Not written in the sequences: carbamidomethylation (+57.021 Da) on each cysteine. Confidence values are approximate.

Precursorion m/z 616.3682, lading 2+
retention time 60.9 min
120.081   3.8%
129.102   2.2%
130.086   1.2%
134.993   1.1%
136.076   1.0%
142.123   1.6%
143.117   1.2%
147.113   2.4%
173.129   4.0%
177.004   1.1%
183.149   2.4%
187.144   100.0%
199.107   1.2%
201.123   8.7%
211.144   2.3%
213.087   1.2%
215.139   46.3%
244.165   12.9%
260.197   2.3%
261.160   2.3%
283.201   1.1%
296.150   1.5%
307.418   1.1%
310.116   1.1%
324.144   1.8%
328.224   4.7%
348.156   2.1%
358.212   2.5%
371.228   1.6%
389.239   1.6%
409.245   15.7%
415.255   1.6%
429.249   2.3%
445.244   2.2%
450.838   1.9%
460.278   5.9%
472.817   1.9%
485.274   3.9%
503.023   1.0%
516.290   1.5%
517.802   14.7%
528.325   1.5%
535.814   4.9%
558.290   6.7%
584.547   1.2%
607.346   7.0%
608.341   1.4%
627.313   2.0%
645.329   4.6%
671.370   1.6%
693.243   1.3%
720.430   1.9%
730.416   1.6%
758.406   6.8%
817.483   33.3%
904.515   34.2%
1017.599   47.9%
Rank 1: TIISPLFAELK
Confidence in the match: 99%
Not ruled out: -
Molecular formula: C59H98N12O16
Precursor error: -0.4 ppm
Intensity explained: 81%
Backbone bonds with an ion: 9 of 10
From protein: Serine/threonine-protein kinase 24 (STK24, Q9Y6E0)
Residues: 378-388
Species: Homo sapiens
Observed mass: 1230.722 Da
Residues whose order the peaks leave open: T1-I2
Fragment annotation: 120.08 F immonium; 129.10 y1-H2O; 130.09 y1-NH3; 147.11 y1; 173.13 internal-IS-CO; 183.15 internal-PL-CO; 187.14 a2; 201.12 internal-IS; 211.14 internal-PL; 215.14 b2; 260.20 y2; 261.16 internal-LF; 328.22 b3; 348.16 internal-FAE; 358.21 internal-PLF; 371.23 y3-H2O; 389.24 y3; 409.25 y7(2+); 415.26 b4; 429.25 internal-PLFA; 445.24 internal-SPLF; 460.28 y4; 558.29 internal-PLFAE; 607.35 y5; 720.43 y6; 817.48 y7; 904.52 y8; 1017.60 y9

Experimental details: The origin of the sample is Homo sapiens. How were the ions fragmented? By HCD.